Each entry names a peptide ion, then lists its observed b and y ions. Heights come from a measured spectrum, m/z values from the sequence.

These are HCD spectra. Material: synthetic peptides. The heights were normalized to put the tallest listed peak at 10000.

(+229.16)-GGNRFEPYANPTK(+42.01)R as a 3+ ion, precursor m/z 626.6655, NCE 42
175.119 (10000) y1;
272.166 (1100) y4++;
287.192 (1899) b1;
307.682 (3601) b4++;
344.213 (1700) b2;
345.224 (1899) y2;
381.216 (700) b5++;
445.738 (2500) b6++;
446.238 (3501) y7++;
458.256 (1899) b3;
494.264 (500) b7++;
494.764 (1300) y8++;
543.325 (3701) y4;
575.796 (800) b8++;
611.314 (600) b9++;
614.357 (300) b4;
657.368 (1300) y5;
668.336 (900) b10++;
716.862 (200) b11++;
728.405 (1500) y6;
767.386 (200) b12++;
767.892 (400) y12++;
890.468 (200) b6;
891.468 (900) y7;
988.521 (1500) y8;
1117.564 (300) y9

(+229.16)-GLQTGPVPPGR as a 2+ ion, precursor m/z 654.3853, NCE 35
175.119 (4443) y1;
232.140 (303) y2;
287.192 (3132) b1;
329.193 (1616) y3;
400.276 (3535) b2;
426.246 (10000) y4;
525.314 (303) y5;
528.334 (3838) b3;
622.367 (1718) y6;
629.382 (2424) b4;
679.389 (2524) y7;
686.403 (5557) b5;
780.436 (1818) y8;
783.456 (1515) b6;
882.525 (6465) b7;
908.495 (1414) y9;
1021.579 (606) y10

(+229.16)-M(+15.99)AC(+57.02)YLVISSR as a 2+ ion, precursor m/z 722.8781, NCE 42
175.119 (10000) y1;
262.151 (2100) y2;
349.183 (2200) y3;
377.206 (800) b1;
448.243 (500) b2;
462.267 (1801) y4;
561.336 (1400) y5;
608.273 (1200) b3;
674.420 (1300) y6;
771.337 (1400) b4;
837.483 (1801) y7;
884.421 (800) b5;
983.489 (300) b6;
997.514 (1000) y8;
1068.551 (2500) y9

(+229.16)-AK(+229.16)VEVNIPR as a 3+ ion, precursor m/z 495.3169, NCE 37
175.119 (1400) y1;
272.172 (1200) y2;
301.207 (500) b1;
329.736 (800) b2++;
379.270 (700) b3++;
385.256 (300) y3;
443.792 (3401) b4++;
493.326 (2500) b5++;
499.299 (500) y4;
550.347 (10000) b6++;
592.372 (900) y8++;
598.367 (1400) y5;
606.889 (1600) b7++;
727.410 (800) y6;
826.478 (800) y7;
886.576 (200) b4;
1099.688 (500) b6

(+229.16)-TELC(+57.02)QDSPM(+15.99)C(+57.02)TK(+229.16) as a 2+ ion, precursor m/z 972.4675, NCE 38
331.218 (4099) b1;
376.276 (5498) y1;
460.260 (10000) b2;
477.323 (3999) y2;
573.345 (4399) b3;
637.354 (2900) y3;
733.375 (2800) b4;
784.389 (100) y4;
861.434 (1801) b5;
881.442 (1000) y5;
968.474 (900) y6;
976.461 (8901) b6;
1063.493 (2600) b7;
1083.501 (200) y7;
1160.546 (200) b8;
1211.560 (100) y8;
1307.581 (1100) b9;
1371.590 (100) y9

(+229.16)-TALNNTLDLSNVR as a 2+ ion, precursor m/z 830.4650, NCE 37
175.119 (3401) y1;
274.187 (800) y2;
331.218 (3501) b1;
388.230 (400) y3;
402.255 (4500) b2;
475.262 (900) y4;
515.339 (2600) b3;
588.346 (10000) y5;
629.382 (2200) b4;
703.373 (900) y6;
743.425 (1600) b5;
816.457 (1100) y7;
844.473 (1600) b6;
917.505 (900) y8;
957.557 (900) b7;
1031.548 (1000) y9;
1072.584 (3601) b8;
1145.591 (1300) y10;
1185.668 (500) b9;
1258.675 (1000) y11;
1272.700 (200) b10;
1329.712 (1300) y12;
1386.743 (400) b11;
1485.811 (700) b12